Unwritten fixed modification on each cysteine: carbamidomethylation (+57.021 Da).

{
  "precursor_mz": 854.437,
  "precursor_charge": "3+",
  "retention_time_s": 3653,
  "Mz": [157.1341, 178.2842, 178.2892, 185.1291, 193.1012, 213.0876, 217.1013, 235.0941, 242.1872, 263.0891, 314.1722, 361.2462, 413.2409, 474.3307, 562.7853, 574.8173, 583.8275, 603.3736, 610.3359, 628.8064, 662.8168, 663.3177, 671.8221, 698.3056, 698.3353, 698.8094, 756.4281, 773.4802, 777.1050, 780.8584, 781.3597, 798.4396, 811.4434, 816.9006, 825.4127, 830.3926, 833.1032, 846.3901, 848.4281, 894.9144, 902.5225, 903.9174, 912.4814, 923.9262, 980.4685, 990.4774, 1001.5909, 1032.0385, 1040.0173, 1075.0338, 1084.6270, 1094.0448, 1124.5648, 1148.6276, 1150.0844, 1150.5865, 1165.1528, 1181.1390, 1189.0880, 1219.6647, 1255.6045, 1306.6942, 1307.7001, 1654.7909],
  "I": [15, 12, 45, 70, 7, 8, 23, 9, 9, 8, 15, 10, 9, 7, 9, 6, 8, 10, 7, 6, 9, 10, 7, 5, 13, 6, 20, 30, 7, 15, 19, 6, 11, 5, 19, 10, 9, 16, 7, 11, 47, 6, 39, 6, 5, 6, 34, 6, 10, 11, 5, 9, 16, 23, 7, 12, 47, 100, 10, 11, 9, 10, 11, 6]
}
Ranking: {"ALEVADKANPDMSAM(+15.99)VEGIELTLK": "almost certain, 99%"}
Formula: C109H185N27O39S2; Intensity explained: 59%; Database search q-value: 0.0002; Measured neutral mass: 2560.289 Da
Ion assignments:
| m/z | ion |
|---|---|
| 157.1341 | a2 |
| 185.1291 | b2 |
| 213.0876 | internal PD |
| 242.1872 | y2-H2O |
| 314.1722 | b3 |
| 361.2462 | y3 |
| 413.2409 | b4 |
| 474.3307 | y4 |
| 562.7853 | b11++ |
| 574.8173 | y10++ |
| 603.3736 | y5 |
| 610.3359 | y11++ |
| 662.8168 | b13-H2O++ |
| 663.3177 | b13-H2O++ isotope |
| 671.8221 | b13++ |
| 698.3353 | b14-H2O++ |
| 773.4802 | y7 |
| 780.8584 | b15++ |
| 781.3597 | b15++ isotope |
| 798.4396 | b8 |
| 816.9006 | y15-NH3++ |
| 825.4127 | y15++ |
| 830.3926 | b16++ |
| 833.1032 | parent-CH4SO+++ |
| 848.4281 | parent-H2O+++ |
| 894.9144 | b17++ |
| 902.5225 | y8 |
| 912.4814 | b9 |
| 1001.5909 | y9 |
| 1075.0338 | y20++ |
| 1084.6270 | y10-CH4SO |
| 1124.5648 | b11 |
| 1148.6276 | y10 |
| 1189.0880 | y22++ |
| 1219.6647 | y11 |
| 1255.6045 | b12 |
| 1306.6942 | y12 |
| 1307.7001 | y12 isotope |

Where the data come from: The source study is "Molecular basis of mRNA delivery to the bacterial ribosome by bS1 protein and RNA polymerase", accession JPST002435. Species: Escherichia coli. Proteolytic enzyme: trypsin. Instrument: Orbitrap Fusion Lumos, HCD.